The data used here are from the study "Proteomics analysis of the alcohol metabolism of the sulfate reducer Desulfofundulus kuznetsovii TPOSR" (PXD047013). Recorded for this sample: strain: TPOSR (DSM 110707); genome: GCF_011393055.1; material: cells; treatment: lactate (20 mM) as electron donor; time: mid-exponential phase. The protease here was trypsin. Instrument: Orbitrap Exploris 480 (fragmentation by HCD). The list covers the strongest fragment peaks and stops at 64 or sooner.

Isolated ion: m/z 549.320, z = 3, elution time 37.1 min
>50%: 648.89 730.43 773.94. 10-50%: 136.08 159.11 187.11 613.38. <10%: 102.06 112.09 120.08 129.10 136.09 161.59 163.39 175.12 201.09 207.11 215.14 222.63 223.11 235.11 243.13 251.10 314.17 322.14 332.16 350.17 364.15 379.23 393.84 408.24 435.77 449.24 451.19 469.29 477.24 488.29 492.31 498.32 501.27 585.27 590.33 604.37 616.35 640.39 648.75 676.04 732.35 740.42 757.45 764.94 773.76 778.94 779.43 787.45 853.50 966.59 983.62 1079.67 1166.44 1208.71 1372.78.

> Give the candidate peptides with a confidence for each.
VSYAEILLNQAIRR
Reliability: 0.99
Could also be: none in contention

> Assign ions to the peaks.
ion	m/z
y13^2	773.94
y12^2	730.43
y11^2	648.89
y10^2	613.38
Imm-Y	136.08
a2	159.11
b2	187.11
y8^2	492.31
y13-H2O^2	764.94
y1	175.12
b3-H2O	332.16
y7-NH3	853.50
y6-NH3	740.42
YA-CO internal	207.11
SY-CO internal	223.11
y8-NH3	966.59
y7^2	435.77
YA internal	235.11
YAE internal	364.15
y10-H2O^2	604.37
y6^2	379.23
SY internal	251.10
y6	757.45
AE internal	201.09
SYA internal	322.14
y9-NH3	1079.67
b3	350.17
y10-NH3	1208.71
y4-NH3	498.32
y8	983.62
EI-CO internal	215.14
EI internal	243.13
QAIR internal	469.29
Imm-R-NH3	112.09
SYAE internal	451.19
Imm-E	102.06

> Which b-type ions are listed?
b2 and b3.

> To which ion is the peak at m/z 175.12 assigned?
You are looking at y1 at m/z 175.12, which corresponds to the last residue (R), charge 1+.

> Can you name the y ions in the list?
y1, y6, y7, y8, y10, y11, y12 and y13.

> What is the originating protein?
CO-methylating acetyl-CoA synthase (SAMN02745219_00980, A0A1M6DN89, Desulfofundulus thermosubterraneus), residues 36 to 49.